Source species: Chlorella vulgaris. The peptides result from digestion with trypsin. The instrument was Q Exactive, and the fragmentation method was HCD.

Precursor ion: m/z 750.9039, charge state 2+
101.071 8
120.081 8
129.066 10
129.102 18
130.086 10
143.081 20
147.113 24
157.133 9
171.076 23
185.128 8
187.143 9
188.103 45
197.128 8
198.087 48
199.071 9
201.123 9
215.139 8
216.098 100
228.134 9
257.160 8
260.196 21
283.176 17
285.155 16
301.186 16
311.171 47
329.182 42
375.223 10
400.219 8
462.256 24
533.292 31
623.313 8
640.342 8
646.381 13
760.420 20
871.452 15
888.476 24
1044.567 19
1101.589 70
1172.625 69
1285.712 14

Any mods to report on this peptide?
No.

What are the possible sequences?
NTLAGGVQNLASDLK (firm, 99%)

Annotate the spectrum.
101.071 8 Q immonium
120.081 8 ?
129.066 10 internal-AG
129.102 18 y1-H2O
130.086 10 y1-NH3
143.081 20 ?
147.113 24 y1
157.133 9 internal-LA-CO
171.076 23 ?
185.128 8 internal-LA
187.143 9 internal-TL-CO
188.103 45 a2
197.128 8 internal-TL-H2O
198.087 48 b2-H2O
199.071 9 b2-NH3
201.123 9 ?
215.139 8 internal-TL
216.098 100 b2
228.134 9 internal-VQ
257.160 8 ?
260.196 21 y2
283.176 17 ?
285.155 16 internal-GVQ
301.186 16 a3
311.171 47 b3-H2O
329.182 42 b3
375.223 10 y3
400.219 8 b4
462.256 24 y4
533.292 31 y5
623.313 8 ?
640.342 8 ?
646.381 13 y6
760.420 20 y7
871.452 15 y8-NH3
888.476 24 y8
1044.567 19 y10
1101.589 70 y11
1172.625 69 y12
1285.712 14 y13

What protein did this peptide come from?
Rhodanese domain-containing protein (D9Q98_008717, A0A9D4YU82), residues 272 to 286.

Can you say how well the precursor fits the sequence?
Computed m/z 750.9045, giving -0.7 ppm error.

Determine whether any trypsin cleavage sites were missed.
No.